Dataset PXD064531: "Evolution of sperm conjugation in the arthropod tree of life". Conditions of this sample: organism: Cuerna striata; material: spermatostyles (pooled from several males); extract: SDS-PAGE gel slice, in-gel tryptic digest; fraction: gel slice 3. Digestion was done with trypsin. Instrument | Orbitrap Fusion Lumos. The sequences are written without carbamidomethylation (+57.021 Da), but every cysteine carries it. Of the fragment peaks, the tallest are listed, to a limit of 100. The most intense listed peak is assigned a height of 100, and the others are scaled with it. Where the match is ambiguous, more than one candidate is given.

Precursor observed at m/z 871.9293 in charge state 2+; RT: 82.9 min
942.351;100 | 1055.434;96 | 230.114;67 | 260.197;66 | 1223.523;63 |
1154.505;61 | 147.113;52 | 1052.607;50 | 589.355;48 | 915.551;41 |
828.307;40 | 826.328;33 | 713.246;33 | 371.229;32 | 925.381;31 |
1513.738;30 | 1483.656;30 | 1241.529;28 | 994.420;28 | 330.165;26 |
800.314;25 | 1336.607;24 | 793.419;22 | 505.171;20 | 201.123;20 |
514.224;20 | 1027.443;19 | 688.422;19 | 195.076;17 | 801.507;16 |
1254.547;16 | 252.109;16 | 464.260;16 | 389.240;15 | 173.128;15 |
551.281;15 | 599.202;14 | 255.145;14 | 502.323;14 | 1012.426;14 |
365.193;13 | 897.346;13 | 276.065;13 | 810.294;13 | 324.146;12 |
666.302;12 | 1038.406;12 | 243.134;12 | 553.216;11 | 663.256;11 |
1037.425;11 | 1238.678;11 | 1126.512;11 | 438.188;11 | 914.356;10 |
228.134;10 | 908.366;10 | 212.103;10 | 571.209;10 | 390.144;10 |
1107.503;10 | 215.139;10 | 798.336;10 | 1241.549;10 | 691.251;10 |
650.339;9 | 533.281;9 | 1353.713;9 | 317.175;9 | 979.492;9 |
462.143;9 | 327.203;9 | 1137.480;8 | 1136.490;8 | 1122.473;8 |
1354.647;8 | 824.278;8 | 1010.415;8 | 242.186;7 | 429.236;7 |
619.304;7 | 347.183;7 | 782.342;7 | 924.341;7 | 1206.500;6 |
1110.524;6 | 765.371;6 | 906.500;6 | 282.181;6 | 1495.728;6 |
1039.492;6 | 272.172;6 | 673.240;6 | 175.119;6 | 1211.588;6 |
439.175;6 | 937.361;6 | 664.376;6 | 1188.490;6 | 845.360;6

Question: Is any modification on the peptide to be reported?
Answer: No modification to report.

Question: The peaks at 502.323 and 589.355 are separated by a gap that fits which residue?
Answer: Measured gap 87.032 versus residue mass 87.032: a match to serine (S).

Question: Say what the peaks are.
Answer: y1 147.11, y2 260.20, y3 389.24, y4 502.32, y5 589.36, y6 688.42, y7 801.51, y8 915.55, y9 1052.61, y10 1238.68, y11 1353.71, y12 1513.74, b2 230.11, b3 390.14, b4 505.17, b5 691.25, b6 828.31, b7 942.35, b8 1055.43, b9 1154.51, b10 1241.53, b12 1483.66, y2-H2O 242.19, y3-H2O 371.23, y12-H2O 1495.73, b2-H2O 212.10, b5-H2O 673.24, b6-H2O 810.29, b7-H2O 924.34, b8-H2O 1037.43, b8-NH3 1038.41, b9-H2O 1136.49, b9-NH3 1137.48, b10-H2O 1223.52, b11-H2O 1336.61, a5 663.26, a6 800.31, a7 914.36, a8 1027.44, a9 1126.51, int(SL-CO) 173.13, int(SL) 201.12, int(LE-CO) 215.14, int(NL) 228.13, int(LE) 243.13, int(HN) 252.11, int(CD) 276.07, int(WH) 324.15, int(NLV) 327.20, int(SLE) 330.17, int(HNL) 365.19, int(VSLE) 429.24, int(WHN) 438.19, int(DWH) 439.18, int(CDW) 462.14, int(HNLV) 464.26, int(DWHN) 553.22, int(CDWH) 599.20

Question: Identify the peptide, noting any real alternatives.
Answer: TQCDWHNLVSLEIK
Confidence: 99%
Close rivals: nothing close

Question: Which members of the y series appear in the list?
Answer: y1, y2, y3, y4, y5, y6, y7, y8, y9, y10, y11 and y12.